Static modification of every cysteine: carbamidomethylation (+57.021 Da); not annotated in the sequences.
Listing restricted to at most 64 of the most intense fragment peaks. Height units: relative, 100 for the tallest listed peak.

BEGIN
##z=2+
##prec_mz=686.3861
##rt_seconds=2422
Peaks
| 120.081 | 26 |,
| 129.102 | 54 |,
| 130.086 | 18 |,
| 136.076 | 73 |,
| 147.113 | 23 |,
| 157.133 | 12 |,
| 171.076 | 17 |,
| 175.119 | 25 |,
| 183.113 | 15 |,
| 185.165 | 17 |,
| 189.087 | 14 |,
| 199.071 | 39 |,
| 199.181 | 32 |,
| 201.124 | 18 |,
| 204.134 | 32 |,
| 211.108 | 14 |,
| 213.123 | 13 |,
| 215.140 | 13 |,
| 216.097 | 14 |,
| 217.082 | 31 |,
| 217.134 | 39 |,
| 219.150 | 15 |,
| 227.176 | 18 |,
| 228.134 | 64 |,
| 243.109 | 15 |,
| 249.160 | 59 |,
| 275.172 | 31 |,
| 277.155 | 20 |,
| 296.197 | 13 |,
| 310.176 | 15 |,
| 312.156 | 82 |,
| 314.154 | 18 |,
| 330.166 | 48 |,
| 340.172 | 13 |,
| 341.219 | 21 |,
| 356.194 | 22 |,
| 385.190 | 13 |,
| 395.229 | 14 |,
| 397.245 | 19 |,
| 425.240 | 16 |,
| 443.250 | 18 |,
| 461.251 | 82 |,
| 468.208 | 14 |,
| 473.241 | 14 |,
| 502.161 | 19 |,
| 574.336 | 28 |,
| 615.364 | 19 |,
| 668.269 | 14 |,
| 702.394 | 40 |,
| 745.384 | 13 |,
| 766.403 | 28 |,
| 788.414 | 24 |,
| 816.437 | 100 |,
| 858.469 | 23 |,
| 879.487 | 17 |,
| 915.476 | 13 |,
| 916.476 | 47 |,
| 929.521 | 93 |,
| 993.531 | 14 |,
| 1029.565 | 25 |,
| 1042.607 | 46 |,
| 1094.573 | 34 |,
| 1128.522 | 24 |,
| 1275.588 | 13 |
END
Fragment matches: y1-18 = 129.102; y1-17 = 130.086; y1 = 147.113; SI-18 internal = 183.113; a2 = 189.087; b2-18 = 199.071; II-28 internal = 199.181; SI internal = 201.124; y2 = 204.134; b2 = 217.082; II internal = 227.176; LN internal = 228.134; NGA internal = 243.109; y3 = 275.172; b3-18 = 312.156; b3 = 330.166; ILN internal = 341.219; LNGA internal = 356.194; b4-18 = 425.240; b4 = 443.250; y4 = 461.251; y5 = 574.336; y7 = 702.394; y8 = 816.437; y9 = 929.521; y10 = 1042.607
Leading candidate: ESIILNGAIWAGK
Chance of being right: 0.99
Modified residues: none
Theoretical neutral mass: 1370.7558 Da
Precursor mass error: +1.3 ppm
Bond coverage: 10 of 12
Source protein: Uncharacterized protein (Fjoh_4371, A5FBP5)
Taxon: Flavobacterium johnsoniae
Precursor neutral mass: 1370.758 Da

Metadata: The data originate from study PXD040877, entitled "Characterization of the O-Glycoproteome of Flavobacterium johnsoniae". The sample originates from Flavobacterium johnsoniae UW101. Recorded for this sample: strain: UW101; extract: SDS-PAGE gel bands, trypsin digest. Digestion protease: trypsin. The instrument was Orbitrap Fusion Lumos.